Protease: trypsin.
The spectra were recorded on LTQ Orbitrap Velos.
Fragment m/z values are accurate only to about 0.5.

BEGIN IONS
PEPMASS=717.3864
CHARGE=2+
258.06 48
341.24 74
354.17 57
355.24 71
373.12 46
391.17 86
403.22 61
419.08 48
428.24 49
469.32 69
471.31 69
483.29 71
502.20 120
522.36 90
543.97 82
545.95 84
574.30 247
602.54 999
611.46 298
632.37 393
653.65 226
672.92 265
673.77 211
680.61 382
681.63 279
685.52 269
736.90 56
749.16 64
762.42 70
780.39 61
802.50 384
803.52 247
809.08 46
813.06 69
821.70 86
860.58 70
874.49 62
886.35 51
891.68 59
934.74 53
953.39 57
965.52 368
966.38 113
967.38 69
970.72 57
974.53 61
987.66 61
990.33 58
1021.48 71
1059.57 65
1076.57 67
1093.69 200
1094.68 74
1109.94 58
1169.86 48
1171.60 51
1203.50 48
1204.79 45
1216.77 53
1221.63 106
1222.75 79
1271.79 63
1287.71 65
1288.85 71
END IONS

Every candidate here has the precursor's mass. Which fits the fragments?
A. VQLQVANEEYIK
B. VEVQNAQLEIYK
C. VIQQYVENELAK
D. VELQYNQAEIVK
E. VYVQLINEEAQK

Candidate C. b and y ions matched: 7 for A, 1 for B, 14 for C, 1 for D and 2 for E.

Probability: 99%
Annotated peaks:
* 574.30 = y5
* 802.50 = y7
* 965.52 = y8
* 483.29 = y8^2
* 1093.69 = y9
* 1221.63 = y10
* 611.46 = y10^2
* 341.24 = b3
* 469.32 = b4
* 632.37 = b5
* 860.58 = b7
* 974.53 = b8
* 1216.77 = b10
* 1287.71 = b11
* 1076.57 = y9-NH3
* 602.54 = y10-H2O^2
* 803.52 = y7 isotope
* 966.38 = y8 isotope
* 1094.68 = y9 isotope
* 1222.75 = y10 isotope